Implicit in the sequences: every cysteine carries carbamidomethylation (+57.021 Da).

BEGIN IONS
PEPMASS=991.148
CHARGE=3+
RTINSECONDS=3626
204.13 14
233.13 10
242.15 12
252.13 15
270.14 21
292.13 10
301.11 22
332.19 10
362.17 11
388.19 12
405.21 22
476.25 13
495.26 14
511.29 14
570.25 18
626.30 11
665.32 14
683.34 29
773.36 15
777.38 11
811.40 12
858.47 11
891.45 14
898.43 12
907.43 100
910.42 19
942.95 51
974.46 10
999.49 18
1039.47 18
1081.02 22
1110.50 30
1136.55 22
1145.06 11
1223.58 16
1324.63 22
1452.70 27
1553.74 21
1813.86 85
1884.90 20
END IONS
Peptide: ANDPATLQYLAPYTGATLAEHFMYQGK (0.99)
Modified residues: none; Calculated mass: 2970.4222 Da; Explained intensity: 94%; Cleavages seen: 19 of 26; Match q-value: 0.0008; Cleavage: one end was not made by the enzyme; Residues the ladder does not order: A1-D3, P4-T6, P12-Y13, G15-A16, G26-K27
Peak labels:
204.13: y2
332.19: y3
495.26: y4
626.30: y5
773.36: y6
910.42: y7
1039.47: y8
1110.50: y9
1223.58: y10
1324.63: y11
1452.70: y13
1553.74: y14
777.38: y14++
1813.86: y16
907.43: y16++
1884.90: y17
942.95: y17++
999.49: y18++
1081.02: y19++
1145.06: y20++
301.11: b3
570.25: b6
683.34: b7
811.40: b8
974.46: b9
898.43: y16-H2O++
1136.55: y20-NH3++
665.32: b7-H2O
242.15: internal LQ
252.13: internal PAT-H2O
270.14: internal PAT
292.13: internal QY
362.17: internal PYT
405.21: internal LQY
476.25: internal QYLA
511.29: internal PATLQ

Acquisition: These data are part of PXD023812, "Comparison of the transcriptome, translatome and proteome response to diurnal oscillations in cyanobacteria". Species sampled: Synechocystis sp. PCC 6803 substr. GT-I. Sample details: strain: PCC 6803 substrain GT-I; material: cells; medium: BG-11; setting: turbidostat photobioreactor, artificial day-night light regime, 7% CO2. Enzyme: trypsin. Instrument: Q Exactive HF, HCD.